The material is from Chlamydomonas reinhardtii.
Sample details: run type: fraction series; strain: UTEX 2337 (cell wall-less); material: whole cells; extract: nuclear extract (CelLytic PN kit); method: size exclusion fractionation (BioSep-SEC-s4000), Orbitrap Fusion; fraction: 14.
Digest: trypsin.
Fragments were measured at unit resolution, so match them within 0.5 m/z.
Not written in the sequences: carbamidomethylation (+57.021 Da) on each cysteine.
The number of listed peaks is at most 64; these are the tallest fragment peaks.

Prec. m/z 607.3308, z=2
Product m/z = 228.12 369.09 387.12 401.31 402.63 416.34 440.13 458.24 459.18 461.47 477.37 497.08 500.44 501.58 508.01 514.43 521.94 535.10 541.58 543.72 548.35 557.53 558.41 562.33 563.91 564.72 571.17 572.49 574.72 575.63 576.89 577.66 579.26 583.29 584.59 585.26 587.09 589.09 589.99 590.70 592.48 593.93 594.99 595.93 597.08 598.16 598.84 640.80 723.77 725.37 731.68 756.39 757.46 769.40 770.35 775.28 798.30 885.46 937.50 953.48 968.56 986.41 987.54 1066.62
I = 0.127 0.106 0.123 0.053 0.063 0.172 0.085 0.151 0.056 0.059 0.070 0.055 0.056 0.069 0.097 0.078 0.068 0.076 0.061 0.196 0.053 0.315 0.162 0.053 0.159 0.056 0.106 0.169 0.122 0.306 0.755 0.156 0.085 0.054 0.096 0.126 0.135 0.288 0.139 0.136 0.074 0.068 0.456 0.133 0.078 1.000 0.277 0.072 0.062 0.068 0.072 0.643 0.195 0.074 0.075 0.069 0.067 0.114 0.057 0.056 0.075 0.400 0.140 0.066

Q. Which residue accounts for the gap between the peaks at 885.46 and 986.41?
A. It works out to 100.95, which fits threonine (T) (residue mass 101.05).

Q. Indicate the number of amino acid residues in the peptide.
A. Number of residues: 12.

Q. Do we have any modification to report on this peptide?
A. None.

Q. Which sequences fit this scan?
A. VKTEPGADGLAR (99%)

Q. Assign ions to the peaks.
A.
mz,ion
228.12,b2
416.34,y4
458.24,b4
459.18,b4 isotope
557.53,y11++
585.26,y6-NH3
598.16,precursor-H2O++
756.39,y8
757.46,y8 isotope
770.35,a8
798.30,b8
885.46,y9
986.41,y10
987.54,y10 isotope

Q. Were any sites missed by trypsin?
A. Missed after K2; count 1.

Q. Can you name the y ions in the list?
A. y4, y8, y9, y10 and y11.

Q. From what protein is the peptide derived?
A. Uncharacterized protein (CHLRE_03g162150v5, A0A2K3DWH3), residues 1239 to 1250.